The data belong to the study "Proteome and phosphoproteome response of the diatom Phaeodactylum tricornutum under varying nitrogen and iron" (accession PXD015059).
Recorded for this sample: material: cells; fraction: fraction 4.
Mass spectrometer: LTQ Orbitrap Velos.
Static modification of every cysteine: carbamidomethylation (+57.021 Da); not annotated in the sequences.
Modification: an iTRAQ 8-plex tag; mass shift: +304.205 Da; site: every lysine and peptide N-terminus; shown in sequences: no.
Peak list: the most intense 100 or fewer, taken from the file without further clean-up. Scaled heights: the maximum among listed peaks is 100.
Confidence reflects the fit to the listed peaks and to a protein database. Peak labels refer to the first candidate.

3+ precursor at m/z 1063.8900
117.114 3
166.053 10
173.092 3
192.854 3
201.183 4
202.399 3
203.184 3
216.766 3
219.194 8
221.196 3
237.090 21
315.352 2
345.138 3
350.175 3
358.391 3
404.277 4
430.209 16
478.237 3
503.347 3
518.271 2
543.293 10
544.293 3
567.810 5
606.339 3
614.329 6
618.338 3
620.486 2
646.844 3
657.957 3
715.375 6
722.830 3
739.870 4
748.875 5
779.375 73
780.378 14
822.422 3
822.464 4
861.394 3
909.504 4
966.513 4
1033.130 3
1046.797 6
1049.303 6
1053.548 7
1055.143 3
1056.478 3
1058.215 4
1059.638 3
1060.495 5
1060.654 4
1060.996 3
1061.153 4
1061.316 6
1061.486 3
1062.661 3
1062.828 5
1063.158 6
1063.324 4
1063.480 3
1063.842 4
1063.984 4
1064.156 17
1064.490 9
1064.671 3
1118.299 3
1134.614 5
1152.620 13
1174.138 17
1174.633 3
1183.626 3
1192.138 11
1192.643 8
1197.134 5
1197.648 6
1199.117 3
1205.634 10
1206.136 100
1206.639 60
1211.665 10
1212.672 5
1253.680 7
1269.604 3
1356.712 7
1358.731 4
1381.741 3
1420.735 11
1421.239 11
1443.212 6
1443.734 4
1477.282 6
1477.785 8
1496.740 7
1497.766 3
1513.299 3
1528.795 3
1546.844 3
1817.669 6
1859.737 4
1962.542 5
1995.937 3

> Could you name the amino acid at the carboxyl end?
Methionine, M.

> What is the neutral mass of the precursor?
Multiplying (m/z − 1.00728) by 3 gives a neutral mass of 3188.648 Da.

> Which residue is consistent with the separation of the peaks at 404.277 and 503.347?
A difference of 99.070 is observed; it matches valine (V), residue mass 99.068.

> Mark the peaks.
117.114 (reporter); 166.053 (y1); 173.092 (y2-CH4SO); 237.090 (y2); 345.138 (int. TGAD); 350.175 (y3); 404.277 (b1); 430.209 (int. PGFQ); 478.237 (y4); 503.347 (b2); 543.293 (int. PGFQI); 544.293 (int. PGFQI 13C); 606.339 (y8^2); 614.329 (int. PGFQIA); 715.375 (y7-CH4SO); 779.375 (y7); 780.378 (y7 13C); 822.464 (b5); 909.504 (b6); 966.513 (b7); 1053.548 (b8); 1058.215 (precursor-NH3^3); 1134.614 (b9-H2O); 1152.620 (b9); 1197.134 (b18-H2O^2); 1197.648 (b18-H2O^2 13C); 1206.136 (b18^2); 1206.639 (b18^2 13C); 1211.665 (y8); 1212.672 (y8 13C); 1253.680 (b10); 1356.712 (b21^2); 1358.731 (y9); 1381.741 (b12); 1420.735 (b22^2); 1421.239 (b22^2 13C); 1477.282 (b23^2); 1477.785 (b23^2 13C); 1496.740 (b13); 1497.766 (b13 13C); 1528.795 (y11-H2O); 1546.844 (y11)

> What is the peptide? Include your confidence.
VVM[Oxidation]TASGSVTGADFSTFKPGFQIAM[Oxidation] (prob. 0.99)

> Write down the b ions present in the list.
b1, b2, b5, b6, b7, b8, b9, b10, b12, b13, b18, b21, b22 and b23.

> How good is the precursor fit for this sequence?
Error in ppm: +4.2 (calculated m/z 1063.8855).